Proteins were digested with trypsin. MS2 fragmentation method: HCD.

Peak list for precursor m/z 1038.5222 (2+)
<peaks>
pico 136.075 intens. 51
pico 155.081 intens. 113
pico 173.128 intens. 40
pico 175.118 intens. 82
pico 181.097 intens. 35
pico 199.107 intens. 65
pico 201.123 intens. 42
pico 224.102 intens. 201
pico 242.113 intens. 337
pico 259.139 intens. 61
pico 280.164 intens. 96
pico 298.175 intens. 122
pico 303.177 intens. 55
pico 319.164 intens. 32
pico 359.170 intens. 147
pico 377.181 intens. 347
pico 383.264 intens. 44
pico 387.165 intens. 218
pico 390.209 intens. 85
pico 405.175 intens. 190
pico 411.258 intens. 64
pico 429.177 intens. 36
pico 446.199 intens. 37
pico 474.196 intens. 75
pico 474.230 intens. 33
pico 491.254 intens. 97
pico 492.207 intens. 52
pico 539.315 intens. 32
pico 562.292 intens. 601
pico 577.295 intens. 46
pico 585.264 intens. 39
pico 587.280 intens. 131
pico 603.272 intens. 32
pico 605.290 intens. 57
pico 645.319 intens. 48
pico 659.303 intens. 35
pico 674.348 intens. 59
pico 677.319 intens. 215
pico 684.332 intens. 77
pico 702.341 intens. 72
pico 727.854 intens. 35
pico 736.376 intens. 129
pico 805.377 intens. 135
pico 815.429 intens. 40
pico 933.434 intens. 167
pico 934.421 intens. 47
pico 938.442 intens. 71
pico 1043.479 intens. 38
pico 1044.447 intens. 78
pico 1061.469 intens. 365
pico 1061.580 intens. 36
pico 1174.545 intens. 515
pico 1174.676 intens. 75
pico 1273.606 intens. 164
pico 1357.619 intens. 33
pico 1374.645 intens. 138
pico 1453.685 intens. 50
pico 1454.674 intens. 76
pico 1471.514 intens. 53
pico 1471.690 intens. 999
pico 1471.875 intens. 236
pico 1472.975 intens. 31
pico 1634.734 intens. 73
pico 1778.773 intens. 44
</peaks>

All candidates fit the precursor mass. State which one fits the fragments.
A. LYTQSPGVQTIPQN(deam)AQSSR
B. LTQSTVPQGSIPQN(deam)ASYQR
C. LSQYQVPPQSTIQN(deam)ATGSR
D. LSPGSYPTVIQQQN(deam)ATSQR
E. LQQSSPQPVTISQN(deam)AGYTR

The answer is D. A count of matched b and y ions gives 1 for A, 2 for B, 3 for C, 13 for D and 1 for E.

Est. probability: 98%
Fragment matches: 136.075: Y immonium | 173.128: a2 | 175.118: y1 | 201.123: b2 | 224.102: internal SPG-H2O | 242.113: internal SPG | 280.164: b3-H2O | 298.175: b3 | 303.177: y2 | 390.209: y3 | 405.175: internal PGSY | 411.258: internal PTVI | 474.230: y4-NH3 | 491.254: y4 | 539.315: internal PTVIQ | 562.292: y5 | 577.295: a6 | 587.280: b6-H2O | 603.272: internal PGSYPT | 605.290: b6 | 659.303: y6-H2O | 674.348: a7 | 677.319: y6 | 684.332: b7-H2O | 702.341: b7 | 736.376: y13^2 | 805.377: y7 | 933.434: y8 | 1043.479: y9-H2O